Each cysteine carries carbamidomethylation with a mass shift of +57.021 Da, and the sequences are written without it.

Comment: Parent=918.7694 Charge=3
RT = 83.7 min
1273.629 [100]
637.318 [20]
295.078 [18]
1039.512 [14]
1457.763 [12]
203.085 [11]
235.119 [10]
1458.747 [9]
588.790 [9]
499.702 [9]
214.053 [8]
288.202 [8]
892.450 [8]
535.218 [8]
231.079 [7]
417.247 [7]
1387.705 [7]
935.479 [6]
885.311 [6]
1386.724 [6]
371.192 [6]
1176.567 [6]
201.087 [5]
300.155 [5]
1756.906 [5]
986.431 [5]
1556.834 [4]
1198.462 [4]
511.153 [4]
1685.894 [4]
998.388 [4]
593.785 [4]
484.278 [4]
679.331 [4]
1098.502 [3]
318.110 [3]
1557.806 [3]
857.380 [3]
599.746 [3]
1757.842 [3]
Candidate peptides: {"M[Oxidation]M[Oxidation]SETCLLAEVAIPHFNVFDELR": "99%"}
Chemical formula: C120H188N30O38S3 | Theoretical neutral mass: 2753.2863 Da | Share of listed intensity explained: 78% | Organism: Aspergillus brasiliensis | Observed mass: 2753.286 Da
Annotation: 288.202: y2, 417.247: y3, 679.331: y5, 892.450: y7, 1039.512: y8, 1176.567: y9, 588.790: y9++, 1273.629: y10, 637.318: y10++, 1386.724: y11, 1457.763: y12, 1556.834: y13, 1685.894: y14, 1756.906: y15, 935.479: y16++, 295.078: b2, 511.153: b4, 885.311: b7, 998.388: b8, 1198.462: b10, 231.079: b2-CH4SO, 318.110: b3-CH4SO, 201.087: internal AE, 235.119: internal PH, 300.155: internal AEV, 371.192: internal AEVA

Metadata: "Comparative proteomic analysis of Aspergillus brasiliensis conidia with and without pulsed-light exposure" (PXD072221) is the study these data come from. Source species: Aspergillus brasiliensis CBS 101740. Sample conditions: strain: CBS 101740; material: conidia; treatment: pulsed light; dose: 1.24 J/cm2. For digestion, trypsin was used. The instrument in this experiment was Q Exactive HF.